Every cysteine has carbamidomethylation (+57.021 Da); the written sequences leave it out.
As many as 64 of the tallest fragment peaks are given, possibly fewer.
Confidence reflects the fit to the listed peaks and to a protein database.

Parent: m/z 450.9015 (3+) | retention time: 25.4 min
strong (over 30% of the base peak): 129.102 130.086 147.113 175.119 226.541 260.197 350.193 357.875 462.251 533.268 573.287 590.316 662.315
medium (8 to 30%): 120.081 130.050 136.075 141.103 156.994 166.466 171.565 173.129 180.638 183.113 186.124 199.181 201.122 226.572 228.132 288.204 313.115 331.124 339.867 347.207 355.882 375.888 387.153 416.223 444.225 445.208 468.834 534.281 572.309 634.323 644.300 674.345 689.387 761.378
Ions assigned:
147.113	y1
260.197	y2
462.251	y4
590.316	y5
689.387	y6
347.207	b3
533.268	b5
662.315	b6
761.378	b7
129.102	y1-H2O
130.086	y1-NH3
572.309	y5-H2O
573.287	y5-NH3
444.225	b4-H2O
445.208	b4-NH3
644.300	b6-H2O
634.323	a6
228.132	internal VQ
313.115	internal QSD-H2O
331.124	internal QSD
387.153	internal ADAE
120.081	Imm-F
Best match: KFADAEVQSDIK
Est. probability: 99%
Modified residues: none; Chemical formula: C59H95N15O21; Calculated monoisotopic mass: 1349.6827 Da; Error: -0.0 ppm; Intensity explained: 59%; Bonds covered: 7 of 11; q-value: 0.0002; Stretches of unproven order: K1-A3, D4-A5, S9-D10

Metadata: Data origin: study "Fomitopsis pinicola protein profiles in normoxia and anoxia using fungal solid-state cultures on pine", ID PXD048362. The origin of the sample is Fomitopsis pinicola. The sample was digested using trypsin. Mass spectrometer used: Orbitrap Exploris 480.